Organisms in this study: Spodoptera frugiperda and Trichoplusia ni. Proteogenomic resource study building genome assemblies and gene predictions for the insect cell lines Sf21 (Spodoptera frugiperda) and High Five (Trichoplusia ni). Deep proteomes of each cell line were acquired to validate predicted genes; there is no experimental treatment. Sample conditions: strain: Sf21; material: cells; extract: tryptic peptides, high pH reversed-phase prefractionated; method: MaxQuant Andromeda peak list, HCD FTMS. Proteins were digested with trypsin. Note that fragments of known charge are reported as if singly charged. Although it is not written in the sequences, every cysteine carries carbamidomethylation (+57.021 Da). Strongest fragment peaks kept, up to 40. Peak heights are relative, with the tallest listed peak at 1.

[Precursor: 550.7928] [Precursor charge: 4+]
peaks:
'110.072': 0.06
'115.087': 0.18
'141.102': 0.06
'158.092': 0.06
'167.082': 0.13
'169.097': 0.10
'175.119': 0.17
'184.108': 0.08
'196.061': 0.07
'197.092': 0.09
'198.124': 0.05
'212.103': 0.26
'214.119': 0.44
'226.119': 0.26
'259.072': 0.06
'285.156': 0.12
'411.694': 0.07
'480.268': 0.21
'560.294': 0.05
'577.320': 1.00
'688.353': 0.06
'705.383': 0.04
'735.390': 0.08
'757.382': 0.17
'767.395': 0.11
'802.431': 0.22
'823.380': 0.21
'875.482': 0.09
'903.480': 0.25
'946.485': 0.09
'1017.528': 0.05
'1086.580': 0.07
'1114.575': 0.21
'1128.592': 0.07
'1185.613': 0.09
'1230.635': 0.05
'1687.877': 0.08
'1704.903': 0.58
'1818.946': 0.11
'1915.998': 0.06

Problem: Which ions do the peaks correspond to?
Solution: 175.119 y1 +R, 480.268 y4 +PAH, 577.320 y5 +P, 705.383 y6 +Q, 802.431 y7 +P, 1704.903 y16, 1818.946 y17 +N, 1915.998 y18 +P, 214.119 b2 +VN, 285.156 b3 +A, 1230.635 b12, 158.092 y1-NH3, 560.294 y5-NH3, 688.353 y6-NH3, 1687.877 y16-NH3, 197.092 b2-NH3, 141.102 AP-CO internal, 169.097 AP internal, 184.108 PN-CO internal, 198.124 PQ-CO internal, 212.103 PN internal, 226.119 PQ internal, 110.072 immonium H

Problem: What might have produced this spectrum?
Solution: {"VNAPNPQQRPGAPAPQPPAHR": "confident"}

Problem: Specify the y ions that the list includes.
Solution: y1, y4, y5, y6, y7, y16, y17 and y18.

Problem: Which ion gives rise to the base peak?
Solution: The peak at m/z 577.320 comes from y5, that is, the last 5 residues (PPAHR), charge 1+.

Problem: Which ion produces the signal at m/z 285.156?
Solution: m/z 285.156 corresponds to b3, i.e. the first 3 residues (VNA), charge 1+.